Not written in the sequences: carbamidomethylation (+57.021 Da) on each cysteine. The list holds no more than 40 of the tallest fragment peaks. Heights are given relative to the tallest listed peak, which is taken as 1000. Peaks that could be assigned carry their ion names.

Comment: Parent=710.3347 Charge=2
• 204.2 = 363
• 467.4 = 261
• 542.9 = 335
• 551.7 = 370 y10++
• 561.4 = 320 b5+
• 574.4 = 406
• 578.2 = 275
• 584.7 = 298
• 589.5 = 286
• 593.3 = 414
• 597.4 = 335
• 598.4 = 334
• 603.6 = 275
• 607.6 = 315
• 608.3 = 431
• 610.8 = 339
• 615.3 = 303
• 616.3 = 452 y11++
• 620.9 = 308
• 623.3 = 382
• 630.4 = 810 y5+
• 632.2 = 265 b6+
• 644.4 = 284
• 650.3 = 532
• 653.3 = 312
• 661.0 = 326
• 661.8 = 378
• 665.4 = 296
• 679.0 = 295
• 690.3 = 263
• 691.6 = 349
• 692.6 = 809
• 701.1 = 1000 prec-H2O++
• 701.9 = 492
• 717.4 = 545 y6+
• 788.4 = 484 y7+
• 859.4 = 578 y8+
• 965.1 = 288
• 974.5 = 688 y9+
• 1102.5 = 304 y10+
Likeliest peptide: STEQDAASPEKEK (very high, 99%)
Molecular formula: C57H94N16O26 | Theoretical neutral mass: 1418.6525 Da | Error: +1.6 ppm | Bond coverage: 7 of 12 | Protein's organism: Homo sapiens | Termini: one end was not made by the enzyme | Order taken from the database: S1-T2, P9-K13

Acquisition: The sample derives from Homo sapiens. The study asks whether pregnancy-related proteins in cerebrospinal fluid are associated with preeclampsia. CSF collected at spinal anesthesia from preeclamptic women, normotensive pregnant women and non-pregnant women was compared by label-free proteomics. The sample: material: cerebrospinal fluid. Proteins were digested with trypsin. MS instrument: Orbitrap Fusion Lumos | fragmentation: HCD. Fragment masses are of low resolution, good to about 0.5 m/z.